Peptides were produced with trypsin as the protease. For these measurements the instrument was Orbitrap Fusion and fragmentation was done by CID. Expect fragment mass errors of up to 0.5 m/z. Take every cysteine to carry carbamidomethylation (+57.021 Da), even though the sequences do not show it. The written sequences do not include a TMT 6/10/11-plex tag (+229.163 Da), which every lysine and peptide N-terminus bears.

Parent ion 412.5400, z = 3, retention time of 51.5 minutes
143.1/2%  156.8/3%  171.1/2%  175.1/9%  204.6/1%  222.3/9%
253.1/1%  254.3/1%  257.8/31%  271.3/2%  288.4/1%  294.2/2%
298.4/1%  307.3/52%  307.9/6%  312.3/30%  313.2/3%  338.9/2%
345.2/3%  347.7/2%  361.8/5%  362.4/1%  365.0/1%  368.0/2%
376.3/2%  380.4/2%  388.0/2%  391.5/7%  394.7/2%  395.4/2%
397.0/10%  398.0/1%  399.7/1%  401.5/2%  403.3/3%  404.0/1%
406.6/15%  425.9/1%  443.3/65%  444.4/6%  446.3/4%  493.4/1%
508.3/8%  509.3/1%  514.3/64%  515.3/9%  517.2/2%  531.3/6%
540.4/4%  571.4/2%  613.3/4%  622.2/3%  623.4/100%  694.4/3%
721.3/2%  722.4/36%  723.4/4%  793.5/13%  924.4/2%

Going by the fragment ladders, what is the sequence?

Precursor m/z 412.5400 at 3+ works out to 1234.598 Da neutral mass.

The y series is read from the C-terminus and starts from water plus a proton (19.018):
y1 175.1: +156.1 = R
y2 312.3: +137.2 = H
y3 443.3: +131.0 = M
y4 514.3: +71.0 = A
y5 613.3: +99.0 = V
Whole peptide (MH+) minus the last y ion: 622.3 = a gap that this step does not resolve

With a proton (1.007) as the starting point, the b ladder from the N-terminus reads:
b1 345.2: +344.2 = D with the terminal +229.16
b2 508.3: +163.1 = Y
b3 623.4: +115.1 = D
b4 722.4: +99.0 = V
b5 793.5: +71.1 = A
Between the last b ion and the whole peptide (MH+ - H2O): 424.1 = a gap that this step does not resolve

The match is the peptide DYDVAMHR. Its calculated mass is 1234.597 Da.

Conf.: very high
What each peak is: y2^2+ = 156.8 | y1 = 175.1 | y3^2+ = 222.3 | y4^2+ = 257.8 | y5^2+ = 307.3 | y2 = 312.3 | b1 = 345.2 | b4^2+ = 361.8 | b5^2+ = 397.0 | parent-18^3+ = 406.6 | y3 = 443.3 | y3 isotope = 444.4 | y7^2+ = 446.3 | b2 = 508.3 | b2 isotope = 509.3 | y4 = 514.3 | y4 isotope = 515.3 | b7^2+ = 531.3 | y5 = 613.3 | b3 = 623.4 | b4 = 722.4 | b4 isotope = 723.4 | b5 = 793.5